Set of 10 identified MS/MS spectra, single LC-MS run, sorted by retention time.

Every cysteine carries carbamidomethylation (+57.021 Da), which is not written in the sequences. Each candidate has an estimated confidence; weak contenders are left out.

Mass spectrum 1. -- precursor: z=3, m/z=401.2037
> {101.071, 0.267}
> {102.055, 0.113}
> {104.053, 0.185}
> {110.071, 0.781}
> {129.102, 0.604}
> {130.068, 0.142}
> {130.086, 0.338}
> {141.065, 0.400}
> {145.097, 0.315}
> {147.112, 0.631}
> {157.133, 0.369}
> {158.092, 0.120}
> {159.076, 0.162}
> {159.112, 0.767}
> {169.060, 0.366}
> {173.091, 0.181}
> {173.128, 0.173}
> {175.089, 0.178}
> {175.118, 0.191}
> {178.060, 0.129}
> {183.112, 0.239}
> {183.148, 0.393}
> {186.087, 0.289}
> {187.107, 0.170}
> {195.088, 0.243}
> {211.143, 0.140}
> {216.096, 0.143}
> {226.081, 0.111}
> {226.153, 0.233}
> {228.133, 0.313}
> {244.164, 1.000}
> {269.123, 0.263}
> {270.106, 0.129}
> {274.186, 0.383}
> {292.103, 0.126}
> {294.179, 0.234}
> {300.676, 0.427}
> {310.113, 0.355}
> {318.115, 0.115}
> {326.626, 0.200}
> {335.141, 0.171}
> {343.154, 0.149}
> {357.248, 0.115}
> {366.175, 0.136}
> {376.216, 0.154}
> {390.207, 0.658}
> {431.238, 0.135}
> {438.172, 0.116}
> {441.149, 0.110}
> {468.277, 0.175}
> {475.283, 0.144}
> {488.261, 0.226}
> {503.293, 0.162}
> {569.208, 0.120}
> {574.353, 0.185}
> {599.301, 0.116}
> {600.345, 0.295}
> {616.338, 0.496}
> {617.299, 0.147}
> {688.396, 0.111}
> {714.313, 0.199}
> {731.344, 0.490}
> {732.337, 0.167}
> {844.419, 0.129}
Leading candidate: ANTAINEGHFK 0.99
Mass error: +0.4 ppm
Annotation: {"147.112": "y(1)+", "294.179": "y(2)+", "431.238": "y(3)+", "488.261": "y(4)+", "617.299": "y(5)+", "731.344": "y(6)+", "366.175": "y(6)++", "844.419": "y(7)+", "186.087": "b(2)+", "129.102": "y(1)-H2O+", "130.086": "y(1)-NH3+", "599.301": "y(5)-H2O+", "714.313": "y(6)-NH3+", "169.060": "b(2)-NH3+", "269.123": "b(3)-H2O+", "270.106": "b(3)-NH3+", "158.092": "a(2)+", "438.172": "NEGH internal", "102.055": "immonium E", "110.071": "immonium H"}
Probably mixed in: INVVASAK [z=2] - b(2)+ 228.133, y(4)+ 376.216, y(5)+ 475.283, y(6)+ 574.353, y(7)+ 688.396

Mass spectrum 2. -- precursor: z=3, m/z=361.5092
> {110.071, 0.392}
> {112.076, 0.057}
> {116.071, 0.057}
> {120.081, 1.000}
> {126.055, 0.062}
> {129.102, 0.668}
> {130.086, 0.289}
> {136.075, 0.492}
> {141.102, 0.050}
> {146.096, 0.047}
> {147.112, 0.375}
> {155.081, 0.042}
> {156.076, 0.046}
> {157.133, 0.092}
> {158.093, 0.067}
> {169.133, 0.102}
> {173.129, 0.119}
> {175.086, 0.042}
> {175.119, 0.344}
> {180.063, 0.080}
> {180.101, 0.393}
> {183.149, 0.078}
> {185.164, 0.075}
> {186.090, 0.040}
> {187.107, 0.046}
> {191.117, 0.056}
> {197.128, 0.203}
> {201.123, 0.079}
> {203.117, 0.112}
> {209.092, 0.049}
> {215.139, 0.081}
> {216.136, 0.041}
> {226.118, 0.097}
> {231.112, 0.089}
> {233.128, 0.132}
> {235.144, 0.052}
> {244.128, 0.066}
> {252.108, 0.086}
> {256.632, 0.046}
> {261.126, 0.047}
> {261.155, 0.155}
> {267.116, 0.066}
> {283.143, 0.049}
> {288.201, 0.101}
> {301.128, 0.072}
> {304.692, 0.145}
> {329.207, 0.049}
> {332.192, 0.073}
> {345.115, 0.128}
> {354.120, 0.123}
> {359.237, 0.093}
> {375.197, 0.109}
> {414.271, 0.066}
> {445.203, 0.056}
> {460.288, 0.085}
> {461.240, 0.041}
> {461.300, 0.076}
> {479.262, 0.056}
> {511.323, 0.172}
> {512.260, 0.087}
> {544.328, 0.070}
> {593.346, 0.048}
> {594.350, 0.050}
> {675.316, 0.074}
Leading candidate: LM[Oxidation]FYHNNK 0.99
Mass error: +3.9 ppm | Protein: Dolichyl-phosphate-mannose--protein mannosyltransferase (DASC09_024970, A0AAV5QK49) | Position in protein: 552-559
Annotation: {"147.112": "y(1)+", "261.155": "y(2)+", "375.197": "y(3)+", "512.260": "y(4)+", "256.632": "y(4)++", "675.316": "y(5)+", "261.126": "b(2)+", "129.102": "y(1)-H2O+", "130.086": "y(1)-NH3+", "244.128": "y(2)-NH3+", "197.128": "b(2)-CH4SO+", "233.128": "a(2)+", "110.071": "immonium H", "120.081": "immonium F", "136.075": "immonium Y"}

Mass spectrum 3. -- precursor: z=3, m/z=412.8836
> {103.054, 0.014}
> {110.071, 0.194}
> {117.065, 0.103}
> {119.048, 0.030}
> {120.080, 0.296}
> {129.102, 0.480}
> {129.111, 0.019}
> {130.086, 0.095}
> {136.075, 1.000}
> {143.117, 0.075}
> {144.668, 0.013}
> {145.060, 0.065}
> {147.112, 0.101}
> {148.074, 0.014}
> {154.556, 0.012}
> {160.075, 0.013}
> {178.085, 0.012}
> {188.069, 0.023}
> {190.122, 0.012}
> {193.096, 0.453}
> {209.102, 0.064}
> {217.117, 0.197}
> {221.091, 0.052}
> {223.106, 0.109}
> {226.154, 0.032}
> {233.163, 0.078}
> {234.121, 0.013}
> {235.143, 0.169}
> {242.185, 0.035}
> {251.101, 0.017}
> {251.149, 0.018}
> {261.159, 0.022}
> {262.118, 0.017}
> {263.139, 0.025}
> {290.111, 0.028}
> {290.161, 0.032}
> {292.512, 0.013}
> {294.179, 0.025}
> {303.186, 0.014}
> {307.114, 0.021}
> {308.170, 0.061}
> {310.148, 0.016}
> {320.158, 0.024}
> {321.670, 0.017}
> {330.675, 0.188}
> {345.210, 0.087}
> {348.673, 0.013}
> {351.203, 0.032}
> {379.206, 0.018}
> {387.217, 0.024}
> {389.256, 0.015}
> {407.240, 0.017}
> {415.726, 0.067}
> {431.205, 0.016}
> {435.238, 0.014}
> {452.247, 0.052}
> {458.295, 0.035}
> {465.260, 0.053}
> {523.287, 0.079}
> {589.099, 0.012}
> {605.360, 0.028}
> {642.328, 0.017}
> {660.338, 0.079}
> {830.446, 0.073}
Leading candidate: GSYVGIHATGFK 0.99
Mass error: -0.7 ppm | Protein: RNA helicase (DASC09_051040, A0AAV5QSS6) | Position in protein: 42-53
Annotation: {"147.112": "y(1)+", "294.179": "y(2)+", "351.203": "y(3)+", "452.247": "y(4)+", "523.287": "y(5)+", "660.338": "y(6)+", "330.675": "y(6)++", "387.217": "y(7)++", "830.446": "y(8)+", "415.726": "y(8)++", "465.260": "y(9)++", "145.060": "b(2)+", "129.102": "y(1)-H2O+", "130.086": "y(1)-NH3+", "642.328": "y(6)-H2O+", "321.670": "y(6)-H2O++", "290.111": "b(3)-H2O+", "348.673": "b(7)-H2O++", "117.065": "a(2)+", "209.102": "HA internal", "223.106": "SY-CO internal", "235.143": "YV-CO internal", "251.101": "SY internal", "251.149": "IH internal", "263.139": "YV internal", "308.170": "GIH internal", "310.148": "HAT internal", "320.158": "YVG internal", "379.206": "GIHA internal", "407.240": "VGIH internal", "110.071": "immonium H", "120.080": "immonium F", "136.075": "immonium Y"}

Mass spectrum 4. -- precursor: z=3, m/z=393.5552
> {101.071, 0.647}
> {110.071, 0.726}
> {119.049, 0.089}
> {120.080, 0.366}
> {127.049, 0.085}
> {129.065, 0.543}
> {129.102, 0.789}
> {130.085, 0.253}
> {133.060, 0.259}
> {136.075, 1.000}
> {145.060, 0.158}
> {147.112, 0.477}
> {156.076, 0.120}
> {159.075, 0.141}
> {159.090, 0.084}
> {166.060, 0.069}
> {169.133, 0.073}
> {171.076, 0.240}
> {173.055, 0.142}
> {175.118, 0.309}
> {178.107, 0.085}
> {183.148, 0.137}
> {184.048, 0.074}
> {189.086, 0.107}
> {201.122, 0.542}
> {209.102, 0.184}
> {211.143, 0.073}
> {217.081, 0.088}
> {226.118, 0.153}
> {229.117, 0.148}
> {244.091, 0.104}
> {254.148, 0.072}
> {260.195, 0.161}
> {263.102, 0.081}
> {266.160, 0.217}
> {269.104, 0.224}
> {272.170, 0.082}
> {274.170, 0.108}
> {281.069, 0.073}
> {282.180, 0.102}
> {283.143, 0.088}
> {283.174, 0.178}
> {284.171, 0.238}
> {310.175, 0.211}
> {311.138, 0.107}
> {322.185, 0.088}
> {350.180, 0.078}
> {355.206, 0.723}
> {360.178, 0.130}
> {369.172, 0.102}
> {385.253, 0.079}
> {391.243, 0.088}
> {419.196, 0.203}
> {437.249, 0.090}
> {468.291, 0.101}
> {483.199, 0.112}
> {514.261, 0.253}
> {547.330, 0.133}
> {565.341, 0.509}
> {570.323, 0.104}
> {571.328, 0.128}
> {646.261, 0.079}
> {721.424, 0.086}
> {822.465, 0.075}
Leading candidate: GADLTGVPLAHK 0.99
Mass error: -1.5 ppm
Annotation: {"147.112": "y(1)+", "284.171": "y(2)+", "355.206": "y(3)+", "178.107": "y(3)++", "468.291": "y(4)+", "565.341": "y(5)+", "283.174": "y(5)++", "721.424": "y(7)+", "129.065": "b(2)+", "244.091": "b(3)+", "129.102": "y(1)-H2O+", "130.085": "y(1)-NH3+", "266.160": "y(2)-H2O+", "101.071": "a(2)+", "254.148": "GVP internal", "282.180": "PLA internal", "322.185": "LAH internal", "110.071": "immonium H"}

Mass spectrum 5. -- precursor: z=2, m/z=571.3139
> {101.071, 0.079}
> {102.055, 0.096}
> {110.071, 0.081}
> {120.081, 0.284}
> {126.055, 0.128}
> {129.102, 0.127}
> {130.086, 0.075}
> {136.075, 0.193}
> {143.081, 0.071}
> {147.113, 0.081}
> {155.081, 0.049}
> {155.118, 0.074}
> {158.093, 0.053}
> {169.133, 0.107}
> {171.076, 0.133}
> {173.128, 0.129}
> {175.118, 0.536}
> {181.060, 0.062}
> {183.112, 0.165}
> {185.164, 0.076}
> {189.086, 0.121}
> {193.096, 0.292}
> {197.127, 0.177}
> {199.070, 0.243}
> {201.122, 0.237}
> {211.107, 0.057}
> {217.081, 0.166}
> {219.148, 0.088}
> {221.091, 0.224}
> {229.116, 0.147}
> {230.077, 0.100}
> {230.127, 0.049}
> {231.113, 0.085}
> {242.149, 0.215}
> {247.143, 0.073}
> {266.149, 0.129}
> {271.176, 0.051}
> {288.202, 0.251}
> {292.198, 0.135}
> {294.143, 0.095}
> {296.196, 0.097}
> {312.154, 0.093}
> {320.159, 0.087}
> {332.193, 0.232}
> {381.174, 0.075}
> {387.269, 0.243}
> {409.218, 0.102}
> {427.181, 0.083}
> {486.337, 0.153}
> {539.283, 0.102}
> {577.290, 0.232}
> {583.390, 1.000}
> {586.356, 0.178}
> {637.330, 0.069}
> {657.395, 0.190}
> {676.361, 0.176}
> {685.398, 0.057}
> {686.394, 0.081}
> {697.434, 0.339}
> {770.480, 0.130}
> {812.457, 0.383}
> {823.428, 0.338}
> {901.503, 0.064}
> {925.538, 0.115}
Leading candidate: ESLDNPVVIR 0.99
Mass error: -0.6 ppm
Annotation: {"175.118": "y(1)+", "288.202": "y(2)+", "387.269": "y(3)+", "486.337": "y(4)+", "583.390": "y(5)+", "292.198": "y(5)++", "697.434": "y(6)+", "812.457": "y(7)+", "925.538": "y(8)+", "217.081": "b(2)+", "158.093": "y(1)-NH3+", "271.176": "y(2)-NH3+", "199.070": "b(2)-H2O+", "312.154": "b(3)-H2O+", "427.181": "b(4)-H2O+", "102.055": "a(1)+", "189.086": "a(2)+", "296.196": "PVV internal"}

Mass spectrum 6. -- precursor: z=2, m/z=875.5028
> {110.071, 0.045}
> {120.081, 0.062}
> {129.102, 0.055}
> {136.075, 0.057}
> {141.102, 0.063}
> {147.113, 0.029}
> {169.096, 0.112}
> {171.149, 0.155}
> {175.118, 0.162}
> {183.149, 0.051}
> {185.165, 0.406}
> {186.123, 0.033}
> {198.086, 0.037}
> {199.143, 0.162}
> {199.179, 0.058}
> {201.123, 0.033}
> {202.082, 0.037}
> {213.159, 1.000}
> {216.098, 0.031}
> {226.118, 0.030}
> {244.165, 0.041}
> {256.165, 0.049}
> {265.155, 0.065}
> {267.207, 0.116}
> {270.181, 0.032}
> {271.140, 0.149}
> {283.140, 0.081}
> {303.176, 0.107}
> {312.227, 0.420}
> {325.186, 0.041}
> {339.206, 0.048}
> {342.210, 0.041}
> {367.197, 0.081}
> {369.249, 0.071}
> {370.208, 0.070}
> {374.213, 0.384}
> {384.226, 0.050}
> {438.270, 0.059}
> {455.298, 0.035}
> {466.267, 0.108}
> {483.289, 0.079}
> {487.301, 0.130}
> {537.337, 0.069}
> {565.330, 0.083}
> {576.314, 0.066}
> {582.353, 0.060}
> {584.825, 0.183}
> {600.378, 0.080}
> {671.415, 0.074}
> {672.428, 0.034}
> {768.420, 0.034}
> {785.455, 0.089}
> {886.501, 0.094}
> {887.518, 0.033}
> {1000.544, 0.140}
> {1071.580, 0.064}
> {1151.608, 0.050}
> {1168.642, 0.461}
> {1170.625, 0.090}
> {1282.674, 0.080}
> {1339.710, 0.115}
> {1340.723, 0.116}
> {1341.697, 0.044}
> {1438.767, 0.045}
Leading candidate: VLVVGNPANTNALIAQR 0.99
Mass error: +0.8 ppm
Annotation: {"175.118": "y(1)+", "303.176": "y(2)+", "374.213": "y(3)+", "487.301": "y(4)+", "600.378": "y(5)+", "671.415": "y(6)+", "785.455": "y(7)+", "886.501": "y(8)+", "1000.544": "y(9)+", "1071.580": "y(10)+", "1168.642": "y(11)+", "584.825": "y(11)++", "1282.674": "y(12)+", "1339.710": "y(13)+", "1438.767": "y(14)+", "213.159": "b(2)+", "312.227": "b(3)+", "582.353": "b(6)+", "768.420": "y(7)-NH3+", "1151.608": "y(11)-NH3+", "576.314": "y(11)-NH3++", "565.330": "b(6)-NH3+", "185.165": "a(2)+", "141.102": "PA-CO internal", "169.096": "PA internal", "171.149": "VV-CO internal", "198.086": "NT-H2O internal", "199.143": "VV internal", "216.098": "NT internal", "256.165": "VVG internal", "271.140": "VGN internal", "283.140": "NPA internal", "369.249": "LVVG internal", "370.208": "VVGN internal", "1340.723": "y(13)+ iso1"}

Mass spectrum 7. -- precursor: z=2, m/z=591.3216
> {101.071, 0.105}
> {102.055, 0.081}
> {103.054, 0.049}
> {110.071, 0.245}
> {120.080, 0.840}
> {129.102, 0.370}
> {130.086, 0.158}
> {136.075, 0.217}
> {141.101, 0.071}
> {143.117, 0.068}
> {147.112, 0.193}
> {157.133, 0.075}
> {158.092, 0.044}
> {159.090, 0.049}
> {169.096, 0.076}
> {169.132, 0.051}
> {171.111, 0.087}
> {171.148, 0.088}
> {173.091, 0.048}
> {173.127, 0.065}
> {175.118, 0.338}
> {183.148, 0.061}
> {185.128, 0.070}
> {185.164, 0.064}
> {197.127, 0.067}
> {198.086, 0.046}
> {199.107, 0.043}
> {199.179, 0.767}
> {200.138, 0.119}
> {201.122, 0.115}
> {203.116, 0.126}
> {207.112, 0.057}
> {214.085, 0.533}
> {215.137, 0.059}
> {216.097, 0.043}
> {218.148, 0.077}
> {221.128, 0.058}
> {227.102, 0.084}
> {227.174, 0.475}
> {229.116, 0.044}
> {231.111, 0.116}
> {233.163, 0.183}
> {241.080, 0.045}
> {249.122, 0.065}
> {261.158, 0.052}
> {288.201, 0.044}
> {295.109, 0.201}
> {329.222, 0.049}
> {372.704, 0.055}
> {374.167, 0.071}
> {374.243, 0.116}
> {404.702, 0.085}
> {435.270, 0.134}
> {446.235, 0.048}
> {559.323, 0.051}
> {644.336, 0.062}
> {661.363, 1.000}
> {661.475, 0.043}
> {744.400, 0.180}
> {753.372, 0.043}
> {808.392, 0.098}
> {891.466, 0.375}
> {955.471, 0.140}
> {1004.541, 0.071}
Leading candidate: ILFM[Oxidation]PEFLR 0.99
Mass error: -2.4 ppm
Annotation: {"175.118": "y(1)+", "288.201": "y(2)+", "435.270": "y(3)+", "661.363": "y(5)+", "808.392": "y(6)+", "404.702": "y(6)++", "955.471": "y(7)+", "227.174": "b(2)+", "374.243": "b(3)+", "158.092": "y(1)-NH3+", "644.336": "y(5)-NH3+", "744.400": "y(6)-CH4SO+", "372.704": "y(6)-CH4SO++", "891.466": "y(7)-CH4SO+", "199.179": "a(2)+", "559.323": "parent-CH4SO++", "199.107": "PE-CO internal", "227.102": "PE internal", "233.163": "LF-CO internal", "261.158": "LF internal", "295.109": "FM[Oxidation] internal", "374.167": "PEF internal", "102.055": "immonium E", "120.080": "immonium F"}

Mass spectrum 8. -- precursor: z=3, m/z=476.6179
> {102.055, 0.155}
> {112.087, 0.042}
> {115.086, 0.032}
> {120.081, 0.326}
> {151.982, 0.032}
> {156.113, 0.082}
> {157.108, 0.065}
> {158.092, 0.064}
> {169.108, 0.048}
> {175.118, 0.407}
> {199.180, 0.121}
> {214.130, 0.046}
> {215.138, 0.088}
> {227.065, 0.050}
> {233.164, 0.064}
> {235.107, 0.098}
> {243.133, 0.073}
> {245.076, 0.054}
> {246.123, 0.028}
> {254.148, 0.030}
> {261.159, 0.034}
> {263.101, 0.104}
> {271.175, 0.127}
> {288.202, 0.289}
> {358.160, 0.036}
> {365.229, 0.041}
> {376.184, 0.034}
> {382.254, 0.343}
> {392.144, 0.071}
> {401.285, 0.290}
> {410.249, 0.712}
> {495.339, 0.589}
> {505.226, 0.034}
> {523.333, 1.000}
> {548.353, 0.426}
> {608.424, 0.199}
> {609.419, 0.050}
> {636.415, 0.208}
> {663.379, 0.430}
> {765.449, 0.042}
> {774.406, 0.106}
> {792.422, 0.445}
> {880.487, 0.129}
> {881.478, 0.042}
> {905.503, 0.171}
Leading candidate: RGPVLLEDFILR 0.99
Mass error: +1.6 ppm
Annotation: {"175.118": "y(1)+", "288.202": "y(2)+", "401.285": "y(3)+", "548.353": "y(4)+", "663.379": "y(5)+", "792.422": "y(6)+", "905.503": "y(7)+", "214.130": "b(2)+", "410.249": "b(4)+", "523.333": "b(5)+", "636.415": "b(6)+", "880.487": "b(8)+", "157.108": "y(1)-H2O+", "158.092": "y(1)-NH3+", "271.175": "y(2)-NH3+", "774.406": "y(6)-H2O+", "382.254": "a(4)+", "495.339": "a(5)+", "608.424": "a(6)+", "215.138": "LE-CO internal", "227.065": "ED-H2O internal", "233.164": "FI-CO internal", "235.107": "DF-CO internal", "243.133": "LE internal", "245.076": "ED internal", "254.148": "GPV internal", "261.159": "FI internal", "263.101": "DF internal", "358.160": "LED internal", "376.184": "DFI internal", "392.144": "EDF internal", "505.226": "LEDF internal", "102.055": "immonium E", "112.087": "immonium R-NH3", "120.081": "immonium F"}

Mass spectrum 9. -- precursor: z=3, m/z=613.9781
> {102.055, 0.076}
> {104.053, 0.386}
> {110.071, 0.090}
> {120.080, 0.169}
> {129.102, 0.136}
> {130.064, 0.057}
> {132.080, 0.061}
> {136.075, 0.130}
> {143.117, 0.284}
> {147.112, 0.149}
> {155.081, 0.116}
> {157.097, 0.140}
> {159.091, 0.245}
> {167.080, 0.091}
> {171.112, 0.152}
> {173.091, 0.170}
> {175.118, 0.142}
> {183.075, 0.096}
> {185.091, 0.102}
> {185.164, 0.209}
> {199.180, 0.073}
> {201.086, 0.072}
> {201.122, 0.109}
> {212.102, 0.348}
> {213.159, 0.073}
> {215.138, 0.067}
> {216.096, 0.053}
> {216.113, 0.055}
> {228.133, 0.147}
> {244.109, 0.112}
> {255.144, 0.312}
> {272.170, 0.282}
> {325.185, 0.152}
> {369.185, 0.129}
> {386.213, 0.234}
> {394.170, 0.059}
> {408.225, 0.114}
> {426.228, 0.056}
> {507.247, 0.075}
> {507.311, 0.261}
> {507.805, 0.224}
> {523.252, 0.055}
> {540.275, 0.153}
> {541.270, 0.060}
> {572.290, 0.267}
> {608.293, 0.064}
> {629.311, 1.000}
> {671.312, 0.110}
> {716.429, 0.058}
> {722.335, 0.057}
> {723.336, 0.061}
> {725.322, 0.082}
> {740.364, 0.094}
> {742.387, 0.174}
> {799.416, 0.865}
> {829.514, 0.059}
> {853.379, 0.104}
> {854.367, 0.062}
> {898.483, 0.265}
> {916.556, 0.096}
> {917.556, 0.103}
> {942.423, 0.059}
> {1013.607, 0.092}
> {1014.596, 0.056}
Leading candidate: EAPNLTNMAVGLGWNPR 0.99
Mass error: +1.5 ppm
Annotation: {"175.118": "y(1)+", "272.170": "y(2)+", "386.213": "y(3)+", "572.290": "y(4)+", "629.311": "y(5)+", "742.387": "y(6)+", "799.416": "y(7)+", "898.483": "y(8)+", "201.086": "b(2)+", "942.423": "b(9)+", "255.144": "y(2)-NH3+", "369.185": "y(3)-NH3+", "183.075": "b(2)-H2O+", "394.170": "b(4)-H2O+", "507.247": "b(5)-H2O+", "722.335": "b(7)-H2O+", "723.336": "b(7)-NH3+", "853.379": "b(8)-H2O+", "854.367": "b(8)-NH3+", "102.055": "a(1)+", "173.091": "a(2)+", "608.293": "parent-NH3+++", "129.102": "VG-CO internal", "143.117": "AV-CO internal", "157.097": "VG internal", "171.112": "AV internal", "212.102": "PN internal", "215.138": "LT internal", "216.096": "TN internal", "216.113": "GW-CO internal", "228.133": "NL internal", "244.109": "GW internal", "325.185": "PNL internal", "540.275": "PNLTN internal", "671.312": "PNLTNM internal", "104.053": "immonium M", "159.091": "immonium W"}

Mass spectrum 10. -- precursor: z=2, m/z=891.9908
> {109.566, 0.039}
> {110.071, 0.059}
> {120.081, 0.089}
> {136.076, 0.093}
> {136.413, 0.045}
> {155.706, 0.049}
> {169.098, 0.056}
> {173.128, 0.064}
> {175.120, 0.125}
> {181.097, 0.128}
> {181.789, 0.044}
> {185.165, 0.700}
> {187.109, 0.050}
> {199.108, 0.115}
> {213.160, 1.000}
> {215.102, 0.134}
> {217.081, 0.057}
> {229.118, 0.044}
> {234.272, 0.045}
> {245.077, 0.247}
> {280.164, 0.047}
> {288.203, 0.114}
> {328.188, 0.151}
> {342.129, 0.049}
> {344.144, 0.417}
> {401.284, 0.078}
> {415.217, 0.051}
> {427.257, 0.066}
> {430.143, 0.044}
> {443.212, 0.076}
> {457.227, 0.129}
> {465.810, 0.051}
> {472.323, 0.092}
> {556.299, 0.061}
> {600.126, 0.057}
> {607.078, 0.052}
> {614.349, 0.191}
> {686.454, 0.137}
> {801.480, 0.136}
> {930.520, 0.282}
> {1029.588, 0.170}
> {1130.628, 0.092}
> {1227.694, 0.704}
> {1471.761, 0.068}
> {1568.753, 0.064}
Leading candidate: VLVDEPTVEDTIAILR 0.99
Mass error: -5.8 ppm
Annotation: {"175.120": "y(1)+", "288.203": "y(2)+", "401.284": "y(3)+", "472.323": "y(4)+", "686.454": "y(6)+", "801.480": "y(7)+", "930.520": "y(8)+", "1029.588": "y(9)+", "1130.628": "y(10)+", "1227.694": "y(11)+", "614.349": "y(11)++", "1471.761": "y(13)+", "213.160": "b(2)+", "427.257": "b(4)+", "556.299": "b(5)+", "185.165": "a(2)+", "181.097": "PT-H2O internal", "187.109": "VD-CO internal", "199.108": "PT internal", "215.102": "VD internal", "217.081": "DT internal", "229.118": "VE internal", "245.077": "DE internal", "328.188": "LVD internal", "342.129": "DEP internal", "344.144": "VDE internal", "457.227": "LVDE internal"}

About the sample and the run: The digestion used trypsin. Fragment spectra were generated by HCD and measured on Q Exactive.